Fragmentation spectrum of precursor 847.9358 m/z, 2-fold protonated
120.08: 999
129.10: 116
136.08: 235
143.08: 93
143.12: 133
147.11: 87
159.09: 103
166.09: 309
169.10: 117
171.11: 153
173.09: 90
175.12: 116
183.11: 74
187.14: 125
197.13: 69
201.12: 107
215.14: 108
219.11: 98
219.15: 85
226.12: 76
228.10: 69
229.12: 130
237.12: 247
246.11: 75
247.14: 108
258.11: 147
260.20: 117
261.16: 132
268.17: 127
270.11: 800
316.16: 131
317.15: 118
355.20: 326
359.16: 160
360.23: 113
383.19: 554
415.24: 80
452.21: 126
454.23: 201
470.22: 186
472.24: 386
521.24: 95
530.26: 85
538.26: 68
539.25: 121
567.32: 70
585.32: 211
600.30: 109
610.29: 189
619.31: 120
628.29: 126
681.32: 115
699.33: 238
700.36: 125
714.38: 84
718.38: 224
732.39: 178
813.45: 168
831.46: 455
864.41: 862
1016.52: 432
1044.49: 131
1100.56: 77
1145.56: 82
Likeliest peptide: VAPDSAASFNQYRLR - strong, 90%
Mods: none
Cleavages seen: 6 of 14
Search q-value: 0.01
Source protein: Uncharacterized protein (J5227_08050, A0A8I1WFL7)
Neutral mass: 1693.857 Da
Fragment matches:
120.08: 999 = Imm-F
129.10: 116 = unassigned
136.08: 235 = Imm-Y
143.08: 93 = unassigned
143.12: 133 = a2+
147.11: 87 = unassigned
159.09: 103 = unassigned
166.09: 309 = unassigned
169.10: 117 = unassigned
171.11: 153 = b2+
173.09: 90 = unassigned
175.12: 116 = y1+
183.11: 74 = unassigned
187.14: 125 = unassigned
197.13: 69 = unassigned
201.12: 107 = unassigned
215.14: 108 = unassigned
219.11: 98 = unassigned
219.15: 85 = unassigned
226.12: 76 = unassigned
228.10: 69 = unassigned
229.12: 130 = unassigned
237.12: 247 = unassigned
246.11: 75 = unassigned
247.14: 108 = unassigned
258.11: 147 = unassigned
260.20: 117 = unassigned
261.16: 132 = unassigned
268.17: 127 = b3+
270.11: 800 = unassigned
316.16: 131 = unassigned
317.15: 118 = internal SAAS
355.20: 326 = a4+
359.16: 160 = unassigned
360.23: 113 = unassigned
383.19: 554 = b4+
415.24: 80 = unassigned
452.21: 126 = b5-H2O+
454.23: 201 = unassigned
470.22: 186 = b5+
472.24: 386 = unassigned
521.24: 95 = unassigned
530.26: 85 = unassigned
538.26: 68 = unassigned
539.25: 121 = unassigned
567.32: 70 = unassigned
585.32: 211 = unassigned
600.30: 109 = unassigned
610.29: 189 = unassigned
619.31: 120 = unassigned
628.29: 126 = unassigned
681.32: 115 = b8-H2O+
699.33: 238 = b8+
700.36: 125 = unassigned
714.38: 84 = unassigned
718.38: 224 = unassigned
732.39: 178 = unassigned
813.45: 168 = unassigned
831.46: 455 = unassigned
864.41: 862 = unassigned
1016.52: 432 = unassigned
1044.49: 131 = unassigned
1100.56: 77 = unassigned
1145.56: 82 = unassigned

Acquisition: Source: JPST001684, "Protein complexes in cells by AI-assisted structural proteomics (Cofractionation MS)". Sample organism: Bacillus subtilis subsp. subtilis str. 168. Conditions of this sample: strain: 168. The protease used was trypsin. Instrument: Q Exactive.